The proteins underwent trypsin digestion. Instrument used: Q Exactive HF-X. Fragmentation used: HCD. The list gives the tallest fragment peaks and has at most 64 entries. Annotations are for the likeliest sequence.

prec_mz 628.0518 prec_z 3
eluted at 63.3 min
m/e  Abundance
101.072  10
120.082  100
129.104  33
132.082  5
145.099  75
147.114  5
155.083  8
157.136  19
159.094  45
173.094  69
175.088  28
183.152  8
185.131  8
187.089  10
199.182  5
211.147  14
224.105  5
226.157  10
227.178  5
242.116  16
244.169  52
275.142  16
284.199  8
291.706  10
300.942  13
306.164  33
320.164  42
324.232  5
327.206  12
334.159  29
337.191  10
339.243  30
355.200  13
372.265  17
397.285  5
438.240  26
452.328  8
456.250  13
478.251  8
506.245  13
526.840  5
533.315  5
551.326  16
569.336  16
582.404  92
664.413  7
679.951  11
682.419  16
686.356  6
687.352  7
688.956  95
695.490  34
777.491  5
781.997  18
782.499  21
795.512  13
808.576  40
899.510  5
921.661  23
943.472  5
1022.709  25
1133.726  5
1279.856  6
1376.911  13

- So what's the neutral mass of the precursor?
  Subtract 1.00728 from the m/z and multiply the result by 3: 1881.134 Da.

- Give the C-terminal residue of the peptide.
  Residue: lysine (K).

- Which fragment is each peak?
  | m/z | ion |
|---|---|
| 147.114 | y1 +K |
| 244.169 | y2 +P |
| 372.265 | y3 +K |
| 582.404 | y5 +PI |
| 291.706 | y5^2+ |
| 695.490 | y6 +L |
| 808.576 | y7 +I |
| 921.661 | y8 +I |
| 1022.709 | y9 +T |
| 1279.856 | y12 +GSL |
| 1376.911 | y13 +P |
| 688.956 | y13^2+ |
| 781.997 | y14^2+ +W |
| 173.094 | b2 +TA |
| 320.164 | b3 +F |
| 506.245 | b4 +W |
| 129.104 | y1-H2O |
| 226.157 | y2-H2O |
| 679.951 | y13-H2O^2+ |
| 155.083 | b2-H2O |
| 943.472 | b9-H2O |
| 145.099 | a2 |
| 478.251 | a4 |
| 183.152 | int LP-CO |
| 199.182 | int II-CO |
| 211.147 | int LP |
| 224.105 | int PGS-H2O |
| 227.178 | int II |
| 242.116 | int PGS |
| 306.164 | int FW-CO |
| 324.232 | int ILP |
| 334.159 | int FW |
| 339.243 | int PIK |
| 355.200 | int PGSL |
| 452.328 | int LPIK |
| 456.250 | int PGSLT |
| 569.336 | int PGSLTI |
| 120.082 | imm(F) |
| 159.094 | imm(W) |
| 782.499 | y14^2+ isotope |

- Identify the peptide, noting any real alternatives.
  TAFWPGSLTIILPIKPK, probability 0.99

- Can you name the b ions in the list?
  b2, b3 and b4.

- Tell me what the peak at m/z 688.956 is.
  m/z: 688.956 | Ion: y13^2+ | Description: the last 13 residues (PGSLTIILPIKPK), charge 2+

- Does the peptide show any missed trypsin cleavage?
  None present.

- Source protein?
  Threonylcarbamoyl-AMP synthase (KIJ12_00740, A0A9Q3SVI4, Leuconostoc gasicomitatum), residues 84 to 100 (shared; other genes: 1).